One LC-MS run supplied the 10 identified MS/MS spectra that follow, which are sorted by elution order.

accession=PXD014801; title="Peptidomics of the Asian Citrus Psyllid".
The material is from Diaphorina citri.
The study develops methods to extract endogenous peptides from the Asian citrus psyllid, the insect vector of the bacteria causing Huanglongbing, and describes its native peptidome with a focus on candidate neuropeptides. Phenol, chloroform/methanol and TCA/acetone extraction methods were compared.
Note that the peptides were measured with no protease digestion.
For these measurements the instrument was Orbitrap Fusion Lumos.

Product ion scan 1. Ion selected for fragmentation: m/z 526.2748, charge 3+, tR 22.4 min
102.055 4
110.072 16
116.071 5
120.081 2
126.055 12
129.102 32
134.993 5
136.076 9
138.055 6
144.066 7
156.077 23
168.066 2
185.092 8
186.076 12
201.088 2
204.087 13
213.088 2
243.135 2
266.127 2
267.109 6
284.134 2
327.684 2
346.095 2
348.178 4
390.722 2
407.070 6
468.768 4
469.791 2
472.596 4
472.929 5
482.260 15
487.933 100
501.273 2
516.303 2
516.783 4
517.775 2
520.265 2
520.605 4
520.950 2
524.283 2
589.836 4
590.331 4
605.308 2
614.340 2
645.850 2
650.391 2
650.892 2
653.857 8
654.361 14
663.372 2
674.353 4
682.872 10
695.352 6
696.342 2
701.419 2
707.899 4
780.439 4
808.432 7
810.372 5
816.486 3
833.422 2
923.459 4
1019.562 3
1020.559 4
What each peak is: y12+++ = 487.933; y1 = 156.077; Imm-H = 110.072; y5 = 654.361; y11++ = 682.872; a2 = 185.092; int. PPRETN = 695.352; y2-NH3 = 267.109; b7 = 810.372; y11-NH3++ = 674.353; Imm-E = 102.055; p-NH3+++ = 520.605; b8 = 923.459; y2 = 284.134; y5++ = 327.684; b6 = 696.342; p-H2O+++ = 520.265; b9-NH3++ = 517.775; y2-H2O = 266.127; b2 = 213.088
Sequence: DPPRETNIKIEQH (confidence 0.99)

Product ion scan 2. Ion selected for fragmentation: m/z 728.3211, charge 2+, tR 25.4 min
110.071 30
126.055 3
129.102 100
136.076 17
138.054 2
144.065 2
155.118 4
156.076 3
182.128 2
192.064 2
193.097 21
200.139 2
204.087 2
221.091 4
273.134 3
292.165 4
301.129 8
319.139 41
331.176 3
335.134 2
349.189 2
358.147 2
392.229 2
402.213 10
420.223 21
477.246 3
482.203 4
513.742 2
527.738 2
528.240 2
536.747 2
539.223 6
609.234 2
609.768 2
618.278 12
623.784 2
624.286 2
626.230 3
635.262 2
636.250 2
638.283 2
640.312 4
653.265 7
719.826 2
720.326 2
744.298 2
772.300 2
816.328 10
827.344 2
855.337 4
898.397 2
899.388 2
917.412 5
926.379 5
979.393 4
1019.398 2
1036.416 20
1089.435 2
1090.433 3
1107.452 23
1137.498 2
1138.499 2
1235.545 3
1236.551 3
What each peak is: y2 = 319.139; Imm-H = 110.071; y9 = 1107.452; a2 = 193.097; b4 = 420.223; y8 = 1036.416; Imm-Y = 136.076; y10++ = 618.278; b4-H2O = 402.213; y6 = 816.328; y2-H2O = 301.129; y5 = 653.265; y4 = 539.223; b8 = 917.412; b2 = 221.091; y7 = 979.393; b6 = 640.312; int. YK = 292.165; y3 = 482.203; y10 isotope = 1236.551; b3-H2O = 331.176; b5 = 477.246; y10 = 1235.545; y9-NH3 = 1090.433; b10 isotope = 1138.499; b3 = 349.189; int. KA = 200.139; b10 = 1137.498; int. YNG = 335.134; y10-NH3++ = 609.768; a4 = 392.229
Sequence: GYKAGYYNGYHY (confidence 0.99)

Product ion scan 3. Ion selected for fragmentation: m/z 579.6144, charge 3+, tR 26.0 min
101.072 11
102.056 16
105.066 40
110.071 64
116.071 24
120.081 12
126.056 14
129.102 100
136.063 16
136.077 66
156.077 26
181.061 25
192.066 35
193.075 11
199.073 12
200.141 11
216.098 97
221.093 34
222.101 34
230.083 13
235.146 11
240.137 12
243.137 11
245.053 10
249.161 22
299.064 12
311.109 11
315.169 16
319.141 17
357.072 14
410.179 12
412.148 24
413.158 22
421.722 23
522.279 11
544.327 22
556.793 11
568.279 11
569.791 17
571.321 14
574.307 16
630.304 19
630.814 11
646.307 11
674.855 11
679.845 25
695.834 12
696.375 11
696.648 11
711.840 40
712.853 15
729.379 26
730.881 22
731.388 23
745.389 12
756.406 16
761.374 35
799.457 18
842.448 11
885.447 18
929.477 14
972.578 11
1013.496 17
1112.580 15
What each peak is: b2 = 216.098; Imm-Y = 136.077; Imm-H = 110.071; y11++ = 711.840; y12++ = 761.374; y12-CH4SO++ = 729.379; y11-CH4SO++ = 679.845; y10++ = 630.304; y7 = 885.447; y8 = 1013.496; b3 = 315.169; Imm-E = 102.056; y6 = 756.406; y9 = 1112.580; b2-NH3 = 199.073; int. VYM(ox) = 410.179; y2-H2O = 243.137; y9++ = 556.793; Imm-Q = 101.072
Sequence: SQVYM(ox)VQETRTHEI (confidence 0.99)

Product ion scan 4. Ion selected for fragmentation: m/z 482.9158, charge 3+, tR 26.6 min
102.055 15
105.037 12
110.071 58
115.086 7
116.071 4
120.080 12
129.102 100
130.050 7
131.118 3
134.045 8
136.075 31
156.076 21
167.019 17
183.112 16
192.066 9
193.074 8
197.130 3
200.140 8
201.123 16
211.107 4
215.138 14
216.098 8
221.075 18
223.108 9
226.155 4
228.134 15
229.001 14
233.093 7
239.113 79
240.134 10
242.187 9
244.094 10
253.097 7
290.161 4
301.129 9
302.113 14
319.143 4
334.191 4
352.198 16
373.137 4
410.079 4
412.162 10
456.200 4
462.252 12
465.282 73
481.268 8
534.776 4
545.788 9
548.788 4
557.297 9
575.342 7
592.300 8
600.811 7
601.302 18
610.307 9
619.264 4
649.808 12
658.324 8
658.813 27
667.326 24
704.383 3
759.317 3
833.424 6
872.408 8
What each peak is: y11-NH3++ = 658.813; y11++ = 667.326; y10-H2O++ = 601.302; y2 = 221.075; Imm-E = 102.055; b2 = 228.134; y4 = 462.252; y9++ = 545.788; b9++ = 557.297; y10++ = 610.307; y11-H2O++ = 658.324; y8++ = 481.268; y1 = 134.045; b7 = 872.408; a2 = 200.140; y5 = 575.342; y7 = 833.424; int. NEE = 373.137; b9-NH3++ = 548.788; b2-NH3 = 211.107; y6 = 704.383
Sequence: LNEEKEELKLSD (confidence 0.99)

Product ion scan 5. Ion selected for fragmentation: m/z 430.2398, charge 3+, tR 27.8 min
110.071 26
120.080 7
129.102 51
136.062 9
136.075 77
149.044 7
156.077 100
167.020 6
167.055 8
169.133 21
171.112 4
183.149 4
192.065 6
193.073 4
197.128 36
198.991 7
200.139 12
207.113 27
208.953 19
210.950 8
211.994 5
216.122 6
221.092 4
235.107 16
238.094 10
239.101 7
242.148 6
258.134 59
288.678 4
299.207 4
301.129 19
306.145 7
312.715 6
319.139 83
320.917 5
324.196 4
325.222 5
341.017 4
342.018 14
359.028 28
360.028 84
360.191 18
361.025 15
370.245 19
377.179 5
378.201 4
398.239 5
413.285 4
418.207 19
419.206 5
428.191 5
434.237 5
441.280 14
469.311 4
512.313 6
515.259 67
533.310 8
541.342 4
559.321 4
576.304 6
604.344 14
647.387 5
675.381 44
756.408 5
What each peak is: y1 = 156.077; y2 = 319.139; Imm-Y = 136.075; y4 = 515.259; y4++ = 258.134; b7 = 675.381; int. VP = 197.128; a2 = 207.113; Imm-H = 110.071; int. VP-CO = 169.133; y2-H2O = 301.129; y3 = 418.207; int. AAKV = 370.245; int. PVY = 360.191; b2 = 235.107; b6 = 604.344; int. AK = 200.139; b5 = 533.310; b3 = 306.145; int. VAA = 242.148; y7 = 756.408; a7 = 647.387; b4 = 434.237; int. AKV = 299.207; int. VA = 171.112
Sequence: YAAKVAAVPVYH (confidence 0.99)

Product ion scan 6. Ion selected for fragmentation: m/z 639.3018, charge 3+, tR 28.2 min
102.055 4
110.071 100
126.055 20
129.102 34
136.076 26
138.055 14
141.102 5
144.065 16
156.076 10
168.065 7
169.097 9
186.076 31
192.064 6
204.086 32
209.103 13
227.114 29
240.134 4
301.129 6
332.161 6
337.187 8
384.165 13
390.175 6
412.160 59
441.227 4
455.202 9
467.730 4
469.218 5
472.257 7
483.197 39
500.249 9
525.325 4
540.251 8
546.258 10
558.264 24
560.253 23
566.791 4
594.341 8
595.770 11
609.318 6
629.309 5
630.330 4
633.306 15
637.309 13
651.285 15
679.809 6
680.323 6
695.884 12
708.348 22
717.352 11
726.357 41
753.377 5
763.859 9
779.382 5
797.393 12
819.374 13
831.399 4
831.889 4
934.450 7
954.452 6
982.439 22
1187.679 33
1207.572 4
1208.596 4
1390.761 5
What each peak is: Imm-H = 110.071; b3 = 412.160; y7 = 726.357; b4 = 483.197; y2 = 227.114; Imm-Y = 136.076; y5 = 558.264; b10++ = 560.253; b9 = 982.439; y12++ = 633.306; b6 = 651.285; a3 = 384.165; int. PAPAYH = 637.309; b8 = 819.374; y2-H2O = 209.103; y8 = 797.393; y14++ = 717.352; b11++ = 595.770; int. AP = 169.097; int. PAPAY = 500.249; a4 = 455.202; b15++ = 763.859; int. PAYHA = 540.251; int. APAP = 337.187; y9 = 934.450; int. PAY = 332.161; y3 = 390.175; int. YH = 301.129; b13++ = 679.809; int. AP-CO = 141.102; y6 = 629.309; int. YHAP = 469.218; int. APA = 240.134; y9++ = 467.730
Sequence: (pyro)-QYHAPAPAYHAPAPAYHA (confidence 0.99)

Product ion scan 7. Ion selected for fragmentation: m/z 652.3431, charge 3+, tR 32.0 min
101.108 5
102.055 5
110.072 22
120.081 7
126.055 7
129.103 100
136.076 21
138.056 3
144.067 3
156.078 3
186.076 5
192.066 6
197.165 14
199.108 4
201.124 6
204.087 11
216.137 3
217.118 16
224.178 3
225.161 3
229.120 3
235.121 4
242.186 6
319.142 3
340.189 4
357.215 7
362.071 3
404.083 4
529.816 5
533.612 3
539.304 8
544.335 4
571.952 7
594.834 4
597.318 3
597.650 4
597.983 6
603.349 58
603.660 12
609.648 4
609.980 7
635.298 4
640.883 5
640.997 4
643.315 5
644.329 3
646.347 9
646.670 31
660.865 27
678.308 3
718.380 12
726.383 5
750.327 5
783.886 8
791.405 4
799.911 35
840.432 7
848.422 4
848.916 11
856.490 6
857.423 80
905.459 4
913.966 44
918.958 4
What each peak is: y14++ = 857.423; y10++ = 603.349; y15++ = 913.966; y13++ = 799.911; p-NH3+++ = 646.670; y11++ = 660.865; Imm-Y = 136.076; y12++ = 718.380; y14-NH3++ = 848.916; p-H2O+++ = 646.347; y9++ = 539.304; y15+++ isotope = 609.980; Imm-F = 120.081; b3 = 357.215; y14+++ = 571.952; b2 = 242.186; y7-NH3 = 856.490; int. ID-CO = 201.124; b6 = 750.327; a1 = 101.108; y15-NH3++ = 905.459; y14-H2O++ = 848.422; y15+++ = 609.648; b3-NH3 = 340.189; y10-NH3++ = 594.834; b2-NH3 = 225.161; b2-H2O = 224.178; int. ID = 229.120; y13+++ = 533.612
Sequence: KIDYDDKGFPLGQRRF (confidence 0.90)

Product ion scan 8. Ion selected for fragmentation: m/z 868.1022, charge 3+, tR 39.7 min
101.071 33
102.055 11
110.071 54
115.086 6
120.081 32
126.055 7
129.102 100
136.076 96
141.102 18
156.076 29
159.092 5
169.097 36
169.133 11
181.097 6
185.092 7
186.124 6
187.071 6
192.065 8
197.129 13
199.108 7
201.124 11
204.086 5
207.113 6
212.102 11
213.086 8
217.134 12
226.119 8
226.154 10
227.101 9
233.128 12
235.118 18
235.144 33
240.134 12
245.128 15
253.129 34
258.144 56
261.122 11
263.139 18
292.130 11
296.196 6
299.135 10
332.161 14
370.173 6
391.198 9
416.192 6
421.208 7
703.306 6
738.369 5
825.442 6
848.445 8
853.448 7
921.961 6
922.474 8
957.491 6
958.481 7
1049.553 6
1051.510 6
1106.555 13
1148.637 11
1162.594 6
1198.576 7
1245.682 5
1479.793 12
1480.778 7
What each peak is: Imm-Y = 136.076; Imm-H = 110.071; y2 = 253.129; Imm-Q = 101.071; a2 = 235.144; Imm-F = 120.081; y1 = 156.076; b2 = 263.139; y2-H2O = 235.118; b2-H2O = 245.128; y19++ = 1106.555; int. PNS = 299.135; b3 = 391.198; y14++ = 848.445; y9 = 1198.576; y15++ = 921.961; y3 = 416.192; int. PNSA = 370.173; y16++ = 957.491; y8 = 1051.510
Sequence: VYQPNSAFADVVIFHQNKQYPH (confidence 0.90)

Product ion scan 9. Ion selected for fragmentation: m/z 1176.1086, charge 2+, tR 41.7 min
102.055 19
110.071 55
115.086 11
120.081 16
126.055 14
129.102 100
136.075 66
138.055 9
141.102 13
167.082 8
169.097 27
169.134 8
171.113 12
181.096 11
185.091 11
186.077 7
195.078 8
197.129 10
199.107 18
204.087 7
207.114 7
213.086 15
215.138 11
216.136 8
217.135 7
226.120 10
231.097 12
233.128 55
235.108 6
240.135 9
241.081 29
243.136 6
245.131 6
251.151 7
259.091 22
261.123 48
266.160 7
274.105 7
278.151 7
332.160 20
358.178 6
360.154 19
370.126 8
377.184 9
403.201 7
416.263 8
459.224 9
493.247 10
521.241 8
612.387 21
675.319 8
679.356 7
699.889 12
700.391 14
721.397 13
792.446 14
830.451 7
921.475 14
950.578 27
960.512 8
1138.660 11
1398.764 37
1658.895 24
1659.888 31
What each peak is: Imm-Y = 136.075; y13 = 1398.764; y15 isotope = 1659.888; y9 = 950.578; y15 = 1658.895; y6 = 612.387; b3 = 332.160; Imm-F = 120.081; y13++ isotope = 700.391; y13++ = 699.889; y11 = 1138.660; int. PTPY = 459.224; y4 = 416.263; b6-H2O = 675.319; int. PYPY = 521.241; a2 = 207.114; b2 = 235.108; int. PYP = 358.178
Sequence: FSPTPYPYPYSTPIQPVVRAA (confidence 0.90)

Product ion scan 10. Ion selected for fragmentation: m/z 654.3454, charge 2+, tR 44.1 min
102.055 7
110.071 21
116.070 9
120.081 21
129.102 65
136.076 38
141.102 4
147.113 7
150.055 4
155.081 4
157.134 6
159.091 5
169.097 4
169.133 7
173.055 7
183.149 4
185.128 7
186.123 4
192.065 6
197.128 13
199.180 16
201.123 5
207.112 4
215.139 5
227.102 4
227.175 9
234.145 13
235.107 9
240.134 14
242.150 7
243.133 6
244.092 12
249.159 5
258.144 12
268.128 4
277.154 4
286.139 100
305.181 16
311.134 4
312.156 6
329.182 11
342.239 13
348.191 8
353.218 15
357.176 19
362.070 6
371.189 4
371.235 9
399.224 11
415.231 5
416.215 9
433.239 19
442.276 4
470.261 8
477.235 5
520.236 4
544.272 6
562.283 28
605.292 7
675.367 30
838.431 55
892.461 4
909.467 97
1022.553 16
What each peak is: b3 = 286.139; y8 = 909.467; y1-H2O = 129.102; y7 = 838.431; Imm-Y = 136.076; y6 = 675.367; y5 = 562.283; y4 = 433.239; int. LI-CO = 199.180; y3 = 305.181; y9 = 1022.553; y2 = 234.145; a3 = 258.144; b4 = 399.224; y6-H2O++ = 329.182; int. LI = 227.175; y4-NH3 = 416.215; int. AY = 235.107; b5 = 470.261; int. IAY = 348.191; Imm-E = 102.055; int. IA = 185.128; y1 = 147.113; b2 = 173.055; y5-H2O = 544.272; int. LE = 243.133; int. IA-CO = 157.134; y4-H2O = 415.231; int. AYLE = 477.235; int. LE-CO = 215.139; int. YL-CO = 249.159; int. YL = 277.154; int. AY-CO = 207.112; b3-H2O = 268.128
Sequence: GDLIAYLEQASK (confidence 0.99)